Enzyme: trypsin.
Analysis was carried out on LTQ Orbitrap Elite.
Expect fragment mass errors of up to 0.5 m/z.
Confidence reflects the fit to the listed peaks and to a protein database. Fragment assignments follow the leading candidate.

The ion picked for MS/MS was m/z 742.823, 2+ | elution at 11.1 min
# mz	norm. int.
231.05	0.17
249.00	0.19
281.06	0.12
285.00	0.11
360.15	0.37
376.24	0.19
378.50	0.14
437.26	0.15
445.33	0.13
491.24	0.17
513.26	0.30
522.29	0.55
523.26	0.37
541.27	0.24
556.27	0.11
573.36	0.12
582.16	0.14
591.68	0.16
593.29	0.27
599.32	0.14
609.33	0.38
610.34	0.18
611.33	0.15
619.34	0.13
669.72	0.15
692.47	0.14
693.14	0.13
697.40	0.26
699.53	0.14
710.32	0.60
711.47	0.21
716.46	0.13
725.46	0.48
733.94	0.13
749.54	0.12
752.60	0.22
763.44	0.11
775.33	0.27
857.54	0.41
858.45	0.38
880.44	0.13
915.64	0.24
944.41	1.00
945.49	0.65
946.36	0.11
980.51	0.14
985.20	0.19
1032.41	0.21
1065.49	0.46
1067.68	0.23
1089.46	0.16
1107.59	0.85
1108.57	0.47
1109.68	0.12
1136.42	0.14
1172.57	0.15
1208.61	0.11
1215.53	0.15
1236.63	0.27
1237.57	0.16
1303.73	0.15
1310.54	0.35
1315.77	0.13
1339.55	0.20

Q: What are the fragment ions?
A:
m/z 522.29: y4
m/z 609.33: y5
m/z 710.32: y6
m/z 857.54: y7
m/z 944.41: y8
m/z 1107.59: y9
m/z 1236.63: y10
m/z 249.00: b2
m/z 541.27: b4
m/z 775.33: b6
m/z 1310.54: b11
m/z 1089.46: y9-H2O
m/z 231.05: b2-H2O
m/z 360.15: b3-H2O
m/z 1032.41: b9-H2O
m/z 513.26: a4
m/z 733.94: p-H2O^2
m/z 711.47: y6 13C
m/z 945.49: y8 13C
m/z 1108.57: y9 13C
m/z 1237.57: y10 13C

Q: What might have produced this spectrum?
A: FTEYSM(ox)TSSIM(ox)R (prob. 0.99)

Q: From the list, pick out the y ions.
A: y4, y5, y6, y7, y8, y9 and y10.

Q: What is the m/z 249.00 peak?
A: m/z 249.00 is identified as b2, representing the first 2 residues (FT), charge 1+.